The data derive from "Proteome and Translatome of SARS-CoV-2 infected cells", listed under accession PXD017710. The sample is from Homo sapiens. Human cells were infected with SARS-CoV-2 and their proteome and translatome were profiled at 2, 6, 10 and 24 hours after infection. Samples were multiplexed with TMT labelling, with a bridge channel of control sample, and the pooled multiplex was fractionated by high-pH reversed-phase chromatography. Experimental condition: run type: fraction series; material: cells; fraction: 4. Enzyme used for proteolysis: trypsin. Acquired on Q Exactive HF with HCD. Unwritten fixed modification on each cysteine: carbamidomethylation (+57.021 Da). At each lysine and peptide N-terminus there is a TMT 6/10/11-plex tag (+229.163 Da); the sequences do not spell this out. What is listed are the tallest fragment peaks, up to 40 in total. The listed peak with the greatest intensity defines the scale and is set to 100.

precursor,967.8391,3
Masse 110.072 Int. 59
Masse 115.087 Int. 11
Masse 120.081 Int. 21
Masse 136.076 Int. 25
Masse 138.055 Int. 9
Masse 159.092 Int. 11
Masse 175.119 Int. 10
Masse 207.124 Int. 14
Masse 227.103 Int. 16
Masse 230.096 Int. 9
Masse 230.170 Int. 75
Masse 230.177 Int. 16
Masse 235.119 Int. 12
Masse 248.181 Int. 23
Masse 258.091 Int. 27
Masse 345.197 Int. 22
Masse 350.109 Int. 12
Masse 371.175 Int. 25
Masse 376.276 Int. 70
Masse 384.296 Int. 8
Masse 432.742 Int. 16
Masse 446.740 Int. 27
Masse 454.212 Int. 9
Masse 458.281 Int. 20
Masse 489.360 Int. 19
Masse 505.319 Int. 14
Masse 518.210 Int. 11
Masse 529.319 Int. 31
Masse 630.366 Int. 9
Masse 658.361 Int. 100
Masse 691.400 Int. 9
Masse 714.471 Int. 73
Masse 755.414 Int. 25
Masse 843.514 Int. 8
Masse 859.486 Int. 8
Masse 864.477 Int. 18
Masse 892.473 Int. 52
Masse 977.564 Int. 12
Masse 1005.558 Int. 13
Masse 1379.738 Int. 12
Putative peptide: DIAEPHIPCLM(ox)PEYFEPQIK, 99%
Monoisotopic mass: 2900.4858 Da
Precursor error: +3.3 ppm
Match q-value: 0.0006
From protein: Small ribosomal subunit protein mS39 (PTCD3, Q96EY7)
Location: 131-150
Taxon: Homo sapiens
Measured neutral mass: 2900.495 Da
Peak annotations: [(376.276, "y1 +K"), (489.360, "y2 +I"), (714.471, "y4 +PQ"), (843.514, "y5 +E"), (1379.738, "y9"), (345.197, "b1 +D"), (458.281, "b2 +I"), (529.319, "b3 +A"), (658.361, "b4 +E"), (755.414, "b5 +P"), (892.473, "b6 +H"), (446.740, "b6^2+"), (1005.558, "b7 +I"), (630.366, "a4"), (864.477, "a6"), (977.564, "a7"), (207.124, "internal PH-CO"), (227.103, "internal EP"), (230.096, "internal PC-CO"), (235.119, "internal PH"), (258.091, "internal PC"), (371.175, "internal IPC"), (518.210, "internal PCLM(ox)"), (110.072, "imm(H)"), (120.081, "imm(F)"), (136.076, "imm(Y)"), (230.170, "tag ion")]